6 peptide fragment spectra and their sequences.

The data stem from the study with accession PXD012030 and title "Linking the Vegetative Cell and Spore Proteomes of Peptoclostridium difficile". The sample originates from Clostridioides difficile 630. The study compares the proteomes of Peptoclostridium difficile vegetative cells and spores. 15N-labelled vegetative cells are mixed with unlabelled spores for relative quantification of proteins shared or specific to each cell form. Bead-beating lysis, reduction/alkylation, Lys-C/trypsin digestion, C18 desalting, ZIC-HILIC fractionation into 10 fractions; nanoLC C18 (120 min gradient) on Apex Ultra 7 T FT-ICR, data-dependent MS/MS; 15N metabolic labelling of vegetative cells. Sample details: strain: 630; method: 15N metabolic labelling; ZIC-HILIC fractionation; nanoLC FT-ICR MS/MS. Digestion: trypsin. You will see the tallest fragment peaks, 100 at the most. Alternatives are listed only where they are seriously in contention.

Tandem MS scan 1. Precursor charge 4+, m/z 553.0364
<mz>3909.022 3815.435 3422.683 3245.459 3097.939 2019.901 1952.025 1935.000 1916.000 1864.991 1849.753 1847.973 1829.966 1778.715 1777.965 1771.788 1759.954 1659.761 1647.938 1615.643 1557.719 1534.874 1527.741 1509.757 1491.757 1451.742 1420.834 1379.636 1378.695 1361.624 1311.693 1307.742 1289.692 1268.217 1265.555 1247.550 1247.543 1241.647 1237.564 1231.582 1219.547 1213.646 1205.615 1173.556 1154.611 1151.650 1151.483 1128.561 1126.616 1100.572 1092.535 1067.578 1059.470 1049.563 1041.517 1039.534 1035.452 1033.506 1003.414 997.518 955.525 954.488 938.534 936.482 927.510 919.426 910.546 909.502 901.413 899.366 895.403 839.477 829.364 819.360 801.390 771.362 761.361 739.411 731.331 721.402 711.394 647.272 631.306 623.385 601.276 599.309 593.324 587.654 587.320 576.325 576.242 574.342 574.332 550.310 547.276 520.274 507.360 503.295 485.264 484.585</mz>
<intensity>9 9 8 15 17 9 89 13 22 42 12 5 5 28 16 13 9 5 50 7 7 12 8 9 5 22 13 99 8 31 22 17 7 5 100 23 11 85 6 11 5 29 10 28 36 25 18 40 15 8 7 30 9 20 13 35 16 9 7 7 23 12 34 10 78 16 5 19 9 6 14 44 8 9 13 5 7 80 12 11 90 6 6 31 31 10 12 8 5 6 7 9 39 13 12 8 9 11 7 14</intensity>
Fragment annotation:
503.30	y4
574.33	y5 +A
711.39	y6 +H
955.53	y8 +MI
1151.65	y10 +PV
576.33	y10 2+
1307.74	y11 +R
1420.83	y12 +I
1534.87	y13 +N
550.31	y14 3+ +N
1777.97	y15 +E
593.32	y15 3+
1864.99	y16 +S
1952.03	y17 +S
1759.95	y15-H2O
1847.97	y16-NH3
1935.00	y17-NH3
Sequence: EQSSENNIRPVMIHAQTVR (prob. 99%)

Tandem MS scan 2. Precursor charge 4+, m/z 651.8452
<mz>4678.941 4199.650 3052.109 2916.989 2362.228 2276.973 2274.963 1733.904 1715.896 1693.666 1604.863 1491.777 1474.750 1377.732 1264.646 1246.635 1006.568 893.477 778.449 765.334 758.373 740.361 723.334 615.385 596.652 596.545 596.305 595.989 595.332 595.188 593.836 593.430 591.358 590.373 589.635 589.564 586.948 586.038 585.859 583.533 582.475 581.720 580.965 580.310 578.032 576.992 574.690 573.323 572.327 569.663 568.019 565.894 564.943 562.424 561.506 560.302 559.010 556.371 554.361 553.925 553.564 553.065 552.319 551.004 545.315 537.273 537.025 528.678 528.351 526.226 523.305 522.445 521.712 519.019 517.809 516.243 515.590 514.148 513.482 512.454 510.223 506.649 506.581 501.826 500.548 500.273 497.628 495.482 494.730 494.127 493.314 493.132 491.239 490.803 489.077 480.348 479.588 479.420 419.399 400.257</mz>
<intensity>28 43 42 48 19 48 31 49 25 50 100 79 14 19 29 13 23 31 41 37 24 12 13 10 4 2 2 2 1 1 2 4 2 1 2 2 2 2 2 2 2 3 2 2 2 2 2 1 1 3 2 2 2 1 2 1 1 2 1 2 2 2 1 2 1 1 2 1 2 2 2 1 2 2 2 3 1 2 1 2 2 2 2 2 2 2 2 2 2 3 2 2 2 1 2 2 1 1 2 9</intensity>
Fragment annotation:
400.26	y4
528.35	y5 +K
615.39	y6 +S
778.45	y7 +Y
893.48	y8 +D
1006.57	y9 +I
1264.65	y11 +EE
1377.73	y12 +I
1491.78	y13 +N
1604.86	y14 +L
1733.90	y15 +E
2362.23	y21
500.27	b4
758.37	b7 +NGS
1246.64	y11-H2O
1474.75	y13-NH3
1715.90	y15-H2O
596.31	b5-H2O
740.36	b7-H2O
Sequence: LEKENGSLELNIEEIDYSKPGVK (prob. 99%)

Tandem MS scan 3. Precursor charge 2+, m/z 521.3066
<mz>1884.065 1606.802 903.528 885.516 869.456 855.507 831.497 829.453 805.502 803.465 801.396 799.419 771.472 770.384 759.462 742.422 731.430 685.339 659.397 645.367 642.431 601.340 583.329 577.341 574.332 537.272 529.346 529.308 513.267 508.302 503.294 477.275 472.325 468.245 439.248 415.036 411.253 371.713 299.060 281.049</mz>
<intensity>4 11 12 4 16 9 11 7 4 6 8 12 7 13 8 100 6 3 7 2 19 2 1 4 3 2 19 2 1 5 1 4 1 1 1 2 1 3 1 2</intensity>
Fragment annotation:
472.33	y4
529.35	y5 +G
642.43	y6 +I
771.47	y7 +E
885.52	y8 +N
513.27	b5
Sequence: VGNEIGIAIR (prob. 99%)

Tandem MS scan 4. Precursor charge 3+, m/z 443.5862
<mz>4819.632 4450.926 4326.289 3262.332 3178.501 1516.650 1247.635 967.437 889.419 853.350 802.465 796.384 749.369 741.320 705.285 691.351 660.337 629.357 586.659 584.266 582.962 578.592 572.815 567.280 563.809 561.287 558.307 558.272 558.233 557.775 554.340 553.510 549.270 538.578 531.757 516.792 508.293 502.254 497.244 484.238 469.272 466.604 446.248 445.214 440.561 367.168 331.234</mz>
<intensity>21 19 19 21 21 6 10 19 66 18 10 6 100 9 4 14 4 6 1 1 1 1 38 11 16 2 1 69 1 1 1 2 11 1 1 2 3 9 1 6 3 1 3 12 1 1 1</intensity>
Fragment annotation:
331.23	y3 +LAK
561.29	y5 +DD
802.47	y7 +LK
508.29	y9 2+ +NV
572.82	y10 2+ +E
629.36	y11 2+ +L
563.81	y10-H2O 2+
Sequence: ALENVLKDDLAK (prob. 90%)

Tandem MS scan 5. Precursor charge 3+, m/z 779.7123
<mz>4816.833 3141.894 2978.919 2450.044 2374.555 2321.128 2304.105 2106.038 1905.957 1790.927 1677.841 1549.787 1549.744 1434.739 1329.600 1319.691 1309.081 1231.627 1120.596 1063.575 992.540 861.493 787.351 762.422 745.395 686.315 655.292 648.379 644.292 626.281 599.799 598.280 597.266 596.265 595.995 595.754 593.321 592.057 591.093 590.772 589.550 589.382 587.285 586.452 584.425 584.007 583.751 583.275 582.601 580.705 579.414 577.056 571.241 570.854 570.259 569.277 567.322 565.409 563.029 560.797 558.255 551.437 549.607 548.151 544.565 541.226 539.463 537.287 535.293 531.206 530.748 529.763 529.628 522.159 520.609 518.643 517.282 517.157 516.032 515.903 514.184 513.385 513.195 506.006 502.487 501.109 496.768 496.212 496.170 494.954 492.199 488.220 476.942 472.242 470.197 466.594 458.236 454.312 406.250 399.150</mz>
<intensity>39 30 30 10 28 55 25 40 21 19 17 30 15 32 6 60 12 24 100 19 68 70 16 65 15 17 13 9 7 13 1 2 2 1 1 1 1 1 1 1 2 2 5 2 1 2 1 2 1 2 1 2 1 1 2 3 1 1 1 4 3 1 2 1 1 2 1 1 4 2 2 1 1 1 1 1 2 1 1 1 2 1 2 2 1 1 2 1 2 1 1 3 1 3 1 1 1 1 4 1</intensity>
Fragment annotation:
406.25	y3 +MKK
535.29	y4 +E
648.38	y5 +L
762.42	y6 +N
861.49	y7 +V
531.21	b5
644.29	b6 +L
1329.60	b13
517.28	y4-H2O
745.40	y6-NH3
399.15	b4-NH3
513.20	b5-H2O
514.18	b5-NH3
626.28	b6-H2O
Sequence: NTAEDLKDDAQGAM[+15.9949]VNLEMKK (prob. 90%)

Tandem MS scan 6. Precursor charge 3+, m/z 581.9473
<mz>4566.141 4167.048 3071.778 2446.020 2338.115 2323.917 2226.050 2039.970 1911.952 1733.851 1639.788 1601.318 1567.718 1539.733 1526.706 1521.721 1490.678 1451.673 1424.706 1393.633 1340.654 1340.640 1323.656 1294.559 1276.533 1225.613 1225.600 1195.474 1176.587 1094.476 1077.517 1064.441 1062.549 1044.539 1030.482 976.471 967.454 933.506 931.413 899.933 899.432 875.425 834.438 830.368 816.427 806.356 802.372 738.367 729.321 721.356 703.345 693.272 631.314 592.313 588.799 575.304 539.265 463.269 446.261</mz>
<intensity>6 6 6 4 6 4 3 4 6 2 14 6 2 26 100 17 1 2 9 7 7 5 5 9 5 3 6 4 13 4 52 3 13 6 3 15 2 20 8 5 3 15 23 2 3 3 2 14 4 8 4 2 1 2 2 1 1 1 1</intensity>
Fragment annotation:
446.26	y4
575.30	y5 +E
738.37	y6 +Y
875.43	y7 +H
976.47	y8 +T
1077.52	y9 +T
539.27	y9 2+
1176.59	y10 +V
588.80	y10 2+
1323.66	y11 +F
1424.71	y12 +T
1539.73	y13 +D
1521.72	y13-H2O
Sequence: GFDTFVTTHYEEAVK (prob. 99%)